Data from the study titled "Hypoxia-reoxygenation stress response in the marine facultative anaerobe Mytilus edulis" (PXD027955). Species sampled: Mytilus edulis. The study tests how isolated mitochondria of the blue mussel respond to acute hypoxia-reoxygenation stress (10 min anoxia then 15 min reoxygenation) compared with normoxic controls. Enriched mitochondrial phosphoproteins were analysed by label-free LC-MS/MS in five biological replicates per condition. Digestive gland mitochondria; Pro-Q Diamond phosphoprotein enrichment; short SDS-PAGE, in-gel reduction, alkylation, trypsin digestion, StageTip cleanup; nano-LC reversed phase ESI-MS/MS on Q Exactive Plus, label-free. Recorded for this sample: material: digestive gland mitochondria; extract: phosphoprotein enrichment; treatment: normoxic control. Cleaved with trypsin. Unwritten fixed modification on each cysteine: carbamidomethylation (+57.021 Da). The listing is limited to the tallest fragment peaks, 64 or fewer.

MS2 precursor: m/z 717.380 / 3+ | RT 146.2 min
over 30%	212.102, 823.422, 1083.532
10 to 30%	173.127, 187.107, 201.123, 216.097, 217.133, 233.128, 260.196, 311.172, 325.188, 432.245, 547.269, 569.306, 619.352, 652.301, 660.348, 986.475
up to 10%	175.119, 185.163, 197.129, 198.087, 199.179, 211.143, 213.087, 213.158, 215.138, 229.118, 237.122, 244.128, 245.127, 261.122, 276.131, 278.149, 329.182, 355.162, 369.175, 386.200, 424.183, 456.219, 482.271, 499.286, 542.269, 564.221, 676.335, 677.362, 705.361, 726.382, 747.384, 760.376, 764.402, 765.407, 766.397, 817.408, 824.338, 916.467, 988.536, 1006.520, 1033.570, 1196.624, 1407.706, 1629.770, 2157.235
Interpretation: NTLGLPFPNLPYYIDGDIK (confidence 0.99)
Mods: none | Molecular formula: C102H152N22O29 | Calculated mass: 2149.1096 Da | Matched intensity: 68% | Precursor neutral mass: 2149.118 Da | Order not shown by the fragments: N1-T2, P6-F7, P8-N9, G16-D17, I18-K19
Peak identities: 260.196 y2, 432.245 y4, 547.269 y5, 660.348 y6, 823.422 y7, 986.475 y8, 1083.532 y9, 542.269 y9++, 1196.624 y10, 1407.706 y12, 216.097 b2, 329.182 b3, 386.200 b4, 499.286 b5, 817.408 y14-H2O++, 198.087 b2-H2O, 311.172 b3-H2O, 369.175 b4-NH3, 726.382 b7-NH3, 197.129 int TL-H2O, 201.123 int ID-CO, 211.143 int LP, 212.102 int PN, 215.138 int TL, 217.133 int PF-CO, 229.118 int ID, 233.128 int PY-CO, 245.127 int PF, 261.122 int PY, 325.188 int PNL, 424.183 int PYY, 456.219 int PFPN, 569.306 int PFPNL